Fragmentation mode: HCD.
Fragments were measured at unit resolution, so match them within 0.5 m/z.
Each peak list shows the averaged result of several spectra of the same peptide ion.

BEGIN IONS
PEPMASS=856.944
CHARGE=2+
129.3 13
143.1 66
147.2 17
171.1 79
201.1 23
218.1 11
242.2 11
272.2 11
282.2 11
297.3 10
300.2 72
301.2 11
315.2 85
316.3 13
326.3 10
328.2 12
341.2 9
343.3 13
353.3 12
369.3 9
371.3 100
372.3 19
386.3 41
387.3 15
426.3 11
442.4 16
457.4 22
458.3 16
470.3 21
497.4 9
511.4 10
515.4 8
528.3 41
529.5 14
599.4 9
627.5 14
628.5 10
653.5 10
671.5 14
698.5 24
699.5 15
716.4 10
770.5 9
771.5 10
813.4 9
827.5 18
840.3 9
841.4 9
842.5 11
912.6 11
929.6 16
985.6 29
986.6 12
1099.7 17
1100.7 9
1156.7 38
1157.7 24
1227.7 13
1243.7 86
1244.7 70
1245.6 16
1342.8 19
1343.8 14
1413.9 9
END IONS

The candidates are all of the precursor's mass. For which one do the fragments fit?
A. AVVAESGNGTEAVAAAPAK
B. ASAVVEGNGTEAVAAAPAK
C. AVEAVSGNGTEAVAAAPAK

C, peptide AVEAVSGNGTEAVAAAPAK. Matches (b and y ions) = 17 for A, 12 for B and 21 for C.

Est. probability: 0.99
Assignments:
* 147.2 = y1+
* 218.1 = y2+
* 315.2 = y3+
* 386.3 = y4+
* 457.4 = y5+
* 528.3 = y6+
* 627.5 = y7+
* 698.5 = y8+
* 827.5 = y9+
* 985.6 = y11+
* 1099.7 = y12+
* 1156.7 = y13+
* 1243.7 = y14+
* 1342.8 = y15+
* 1413.9 = y16+
* 171.1 = b2+
* 300.2 = b3+
* 371.3 = b4+
* 470.3 = b5+
* 297.3 = y3-H2O+
* 369.3 = y4-NH3+
* 511.4 = y6-NH3+
* 282.2 = b3-H2O+
* 353.3 = b4-H2O+
* 143.1 = a2+
* 272.2 = a3+
* 343.3 = a4+
* 442.4 = a5+
* 372.3 = b4+ isotope
* 387.3 = y4+ isotope
* 529.5 = y6+ isotope
* 986.6 = y11+ isotope
* 1100.7 = y12+ isotope
* 1157.7 = y13+ isotope
* 1244.7 = y14+ isotope
* 1343.8 = y15+ isotope